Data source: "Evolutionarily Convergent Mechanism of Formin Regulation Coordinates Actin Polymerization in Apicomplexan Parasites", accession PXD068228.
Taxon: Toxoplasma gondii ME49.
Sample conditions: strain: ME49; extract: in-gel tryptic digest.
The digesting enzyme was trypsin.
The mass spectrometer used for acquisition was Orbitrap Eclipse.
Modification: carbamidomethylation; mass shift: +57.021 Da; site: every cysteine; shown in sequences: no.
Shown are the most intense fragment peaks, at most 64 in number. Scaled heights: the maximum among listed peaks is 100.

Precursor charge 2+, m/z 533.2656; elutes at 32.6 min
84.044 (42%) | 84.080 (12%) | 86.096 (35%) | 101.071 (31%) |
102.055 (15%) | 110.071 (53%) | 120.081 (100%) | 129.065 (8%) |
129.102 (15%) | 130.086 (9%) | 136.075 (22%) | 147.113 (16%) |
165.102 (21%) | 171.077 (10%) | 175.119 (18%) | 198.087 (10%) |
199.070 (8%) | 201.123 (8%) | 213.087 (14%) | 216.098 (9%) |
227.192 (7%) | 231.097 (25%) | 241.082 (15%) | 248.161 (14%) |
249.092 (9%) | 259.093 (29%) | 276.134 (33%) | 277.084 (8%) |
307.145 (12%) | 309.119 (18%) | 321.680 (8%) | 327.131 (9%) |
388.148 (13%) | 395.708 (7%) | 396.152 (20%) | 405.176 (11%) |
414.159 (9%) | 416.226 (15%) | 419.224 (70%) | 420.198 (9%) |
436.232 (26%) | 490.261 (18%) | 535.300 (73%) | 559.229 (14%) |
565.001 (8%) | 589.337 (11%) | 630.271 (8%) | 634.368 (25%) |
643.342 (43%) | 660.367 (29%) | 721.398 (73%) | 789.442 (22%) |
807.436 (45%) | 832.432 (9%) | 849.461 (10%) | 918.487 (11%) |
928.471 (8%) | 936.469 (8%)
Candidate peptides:
- EEFQLGNTK, near certain
Elemental formula: C46H72N12O17
Calculated mass: 1064.5138 Da
Mass error: +2.6 ppm
Matched intensity: 48%
Backbone bonds with an ion: 5 of 8
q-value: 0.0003
Organism: Toxoplasma gondii
Precursor neutral mass: 1064.517 Da
Fragment matches:
F immonium 120.081
y4 419.224
y7 807.436
y6-17 643.342
E-18 immonium 84.044
L/I immonium 86.096
Q immonium 101.071
b2 259.093
y6 660.367
a2 231.097
y1 147.113
b2-18 241.082
a1 102.055
y1-18 129.102
y2 248.161
b3-18 388.148
K-17 immonium 84.080
int(EFQ) 405.176
y1-17 130.086
b5-17 630.271
y6-18(2+) 321.680
y7-17(2+) 395.708
Likely also present: ESQSVVNFR [z=2] - y1 175.119, y3 436.232, y4 535.300, y5 634.368, y6 721.398, y7 849.461